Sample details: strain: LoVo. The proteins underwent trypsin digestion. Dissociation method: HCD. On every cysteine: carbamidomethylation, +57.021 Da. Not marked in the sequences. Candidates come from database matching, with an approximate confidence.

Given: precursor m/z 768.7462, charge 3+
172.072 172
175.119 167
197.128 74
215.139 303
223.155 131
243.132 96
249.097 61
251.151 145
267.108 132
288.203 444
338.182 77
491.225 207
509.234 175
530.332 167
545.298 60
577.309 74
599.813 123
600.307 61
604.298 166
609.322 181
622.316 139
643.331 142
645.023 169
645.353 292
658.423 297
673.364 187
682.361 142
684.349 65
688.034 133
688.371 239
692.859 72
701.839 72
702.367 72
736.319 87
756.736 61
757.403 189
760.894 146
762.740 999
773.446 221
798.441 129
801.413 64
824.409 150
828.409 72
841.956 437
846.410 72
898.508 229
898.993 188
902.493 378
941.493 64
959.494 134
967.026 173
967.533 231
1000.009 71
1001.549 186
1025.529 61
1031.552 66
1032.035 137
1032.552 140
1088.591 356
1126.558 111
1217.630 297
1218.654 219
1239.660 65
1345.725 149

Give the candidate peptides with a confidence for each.
- ELEHLSHIKESVEDKLELR, 99%

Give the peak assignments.
175.119 -> y1, 215.139 -> a2, 223.155 -> internal-HL-CO, 243.132 -> b2, 249.097 -> internal-EH-H2O, 251.151 -> internal-HL, 267.108 -> internal-EH, 288.203 -> y2, 338.182 -> internal-HLS, 491.225 -> b4-H2O, 509.234 -> b4, 530.332 -> y4, 599.813 -> b10-H2O^2+, 600.307 -> b10-NH3^2+, 609.322 -> y10^2+, 622.316 -> b5, 643.331 -> b11-H2O^2+, 645.023 -> y16^3+, 645.353 -> y16^3+ M+1, 658.423 -> y5, 673.364 -> y11^2+, 688.034 -> y17^3+, 688.371 -> y17^3+ M+1, 692.859 -> b12-H2O^2+, 762.740 -> precursor-H2O^3+, 773.446 -> y6, 798.441 -> y13^2+, 828.409 -> b7-H2O, 841.956 -> y14^2+, 846.410 -> b7, 898.508 -> y15^2+, 902.493 -> y7, 941.493 -> b8-H2O, 959.494 -> b8, 967.026 -> y16^2+, 967.533 -> y16^2+ M+1, 1000.009 -> b17-H2O^2+, 1001.549 -> y8, 1031.552 -> y17^2+, 1088.591 -> y9, 1217.630 -> y10, 1345.725 -> y11